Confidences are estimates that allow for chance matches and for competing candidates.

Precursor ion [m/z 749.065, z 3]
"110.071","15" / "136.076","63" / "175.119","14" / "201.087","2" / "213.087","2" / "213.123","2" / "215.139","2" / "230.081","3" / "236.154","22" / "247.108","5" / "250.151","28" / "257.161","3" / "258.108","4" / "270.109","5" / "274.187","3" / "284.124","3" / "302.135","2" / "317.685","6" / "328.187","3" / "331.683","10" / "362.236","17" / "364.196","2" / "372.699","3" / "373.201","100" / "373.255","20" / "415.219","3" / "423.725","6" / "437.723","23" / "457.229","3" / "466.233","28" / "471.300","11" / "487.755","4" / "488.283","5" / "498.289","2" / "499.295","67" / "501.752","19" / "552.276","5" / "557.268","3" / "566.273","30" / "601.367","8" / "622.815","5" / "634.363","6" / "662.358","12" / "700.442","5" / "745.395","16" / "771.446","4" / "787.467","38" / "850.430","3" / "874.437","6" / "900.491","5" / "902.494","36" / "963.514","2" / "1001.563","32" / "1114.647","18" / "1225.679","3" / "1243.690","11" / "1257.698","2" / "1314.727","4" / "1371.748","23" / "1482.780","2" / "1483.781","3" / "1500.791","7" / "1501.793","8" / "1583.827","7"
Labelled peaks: 175.119: y1 +R; 274.187: y2 +V; 373.255: y3 +V; 488.283: y4 +D; 601.367: y5 +L; 700.442: y6 +V; 787.467: y7 +S; 902.494: y8 +D; 1001.563: y9 +V; 1114.647: y10 +L; 1243.690: y11 +E; 1314.727: y12 +A; 1371.748: y13 +G; 1500.791: y14 +E; 1583.827: y15 +T[-18.0106]; 362.236: b1 +[+304.2071]-G; 499.295: b2 +H; 250.151: b2^2+; 662.358: b3 +Y; 331.683: b3^2+; 745.395: b4 +T[-18.0106]; 373.201: b4^2+; 874.437: b5 +E; 437.723: b5^2+; 466.233: b6^2+ +G; 501.752: b7^2+ +A; 566.273: b8^2+ +E; 622.815: b9^2+ +L; 257.161: y2-17; 1225.679: y11-18; 1482.780: y14-18; 364.196: b4-18^2+; 457.229: b6-18^2+; 557.268: b8-18^2+; 471.300: a2; 634.363: a3; 201.087: internal AE; 213.087: internal T[-18.0106]E; 247.108: internal YT[-18.0106]; 258.108: internal EGA; 270.109: internal T[-18.0106]EG; 284.124: internal VDS-18; 302.135: internal VDS; 328.187: internal LVD; 415.219: internal LVDS; 110.071: H immonium; 136.076: Y immonium; 1483.781: y14-18 isotope; 1501.793: y14 isotope
First choice: [+304.2071]-GHYT[-18.0106]EGAELVDSVLDVVR
Confidence: fairly high
Lower-ranked matches: nothing close
Mods: a TMTpro tag on the N-terminus and dehydration on T4; Theoretical neutral mass: 2244.1711 Da; Explained intensity: 91%; Order not shown by the fragments: none

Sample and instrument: Organisms in this study: Acyrthosiphon pisum and Mus musculus. Carbonate membrane enrichment, NEM blocking of free cysteines, Lys-C/trypsin digestion, TMTpro labelling, SDC acid precipitation, DTT de-palmitoylation and iodoacetamide alkylation, high-pH RP fractionation into 20 fractions; nanoLC C18, Orbitrap Exploris 480, HCD. Sample details: material: tissue membrane protein fraction (pooled TMT mix of six tissues); tmt channels: kidney, heart, brain, liver, brown adipose tissue, white adipose tissue (2 replicates each), tissue mixture; extract: SDC-ACE enriched de-palmitoylated peptides; method: TMTpro labelling, high pH RP fractionation, Orbitrap Exploris 480, HCD; fraction: high pH fraction 04. Proteolysis: trypsin. Note that fragmentation was by HCD.